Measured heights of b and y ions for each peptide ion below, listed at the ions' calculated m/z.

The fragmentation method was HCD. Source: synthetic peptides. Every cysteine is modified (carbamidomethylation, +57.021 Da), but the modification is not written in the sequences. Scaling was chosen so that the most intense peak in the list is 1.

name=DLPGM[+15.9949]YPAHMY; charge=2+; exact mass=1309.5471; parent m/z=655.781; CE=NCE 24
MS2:
[182.08,0.047] y1
[229.12,0.031] b2
[313.12,0.016] y2
[326.17,0.013] b3
[450.18,0.007] y3
[530.23,0.008] b5
[541.73,1.000] y9++
[598.27,0.006] y10++
[618.27,0.038] y5
[693.29,0.006] b6
[781.33,0.038] y6
[928.37,0.010] y7
[985.39,0.038] y8
[1082.44,0.110] y9

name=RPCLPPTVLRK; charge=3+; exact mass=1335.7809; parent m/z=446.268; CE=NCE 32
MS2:
[147.11,0.026] y1
[207.60,0.209] b3++
[254.16,0.074] b2
[258.19,0.015] y4++
[264.14,0.049] b4++
[303.21,0.020] y2
[312.67,0.061] b5++
[357.24,0.090] y6++
[361.19,0.003] b6++
[405.76,0.179] y7++
[411.72,0.005] b7++
[414.19,0.512] b3
[416.30,0.115] y3
[515.37,0.157] y4
[527.28,1.000] b4
[595.84,0.013] b10++
[616.41,0.248] y5
[624.33,0.014] b5
[713.47,0.605] y6
[810.52,0.100] y7
[822.43,0.026] b7
[921.50,0.003] b8

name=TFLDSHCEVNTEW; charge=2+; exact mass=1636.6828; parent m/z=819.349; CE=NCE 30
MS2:
[205.10,0.754] y1
[249.12,0.549] b2
[334.14,0.117] y2
[362.21,0.090] b3
[435.19,0.076] y3
[477.23,0.058] b4
[495.70,0.088] b8++
[545.24,0.090] b9++
[549.23,0.022] y4
[602.26,0.174] b10++
[652.78,0.310] b11++
[695.29,0.033] y11++
[701.33,0.121] b6
[861.36,0.157] b7
[990.40,0.574] b8
[1074.43,0.016] y8
[1089.47,1.000] b9
[1203.51,0.491] b10
[1304.56,0.205] b11
[1389.57,0.096] y11
[1433.60,0.303] b12

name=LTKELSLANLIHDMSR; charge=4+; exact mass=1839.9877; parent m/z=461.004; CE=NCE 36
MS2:
[175.12,0.129] y1
[215.14,0.107] b2
[262.15,0.027] y2
[323.14,0.382] y5++
[343.23,0.049] b3
[379.68,0.117] y6++
[393.19,0.361] y3
[472.28,0.102] b4
[493.25,0.101] y8++
[508.22,0.386] y4
[528.77,0.112] y9++
[628.82,0.024] y11++
[645.28,1.000] y5
[672.39,0.082] b6
[758.36,0.490] y6
[871.45,0.108] y7
[985.49,0.111] y8
[1056.53,0.085] y9
[1256.64,0.022] y11

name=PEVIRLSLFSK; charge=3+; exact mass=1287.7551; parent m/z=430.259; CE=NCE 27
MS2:
[147.11,0.231] y1
[227.10,0.219] b2
[234.14,0.151] y2
[326.17,0.069] b3
[482.30,0.157] y8++
[531.84,0.723] y9++
[596.36,1.000] y10++
[795.47,0.128] b7
[908.56,0.172] b8

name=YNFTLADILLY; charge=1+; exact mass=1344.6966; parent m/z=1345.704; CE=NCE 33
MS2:
[278.11,1.000] b2
[425.18,0.533] b3
[526.23,0.354] b4
[639.31,0.265] b5
[710.35,0.212] b6
[825.38,0.289] b7
[938.46,0.198] b8
[1051.55,0.105] b9
[1182.64,0.157] y10

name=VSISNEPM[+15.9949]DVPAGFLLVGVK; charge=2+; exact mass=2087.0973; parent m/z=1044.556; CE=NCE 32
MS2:
[147.11,0.088] y1
[187.11,0.057] b2
[303.20,0.189] y3
[402.27,0.143] y4
[515.36,0.116] y5
[628.44,0.055] y6
[630.31,0.142] b6
[729.90,0.235] y14++
[832.53,0.103] y8
[1000.62,1.000] y10
[1099.69,0.135] y11
[1214.71,0.088] y12
[1361.75,0.042] y13
[1458.80,0.420] y14
[1587.85,0.047] y15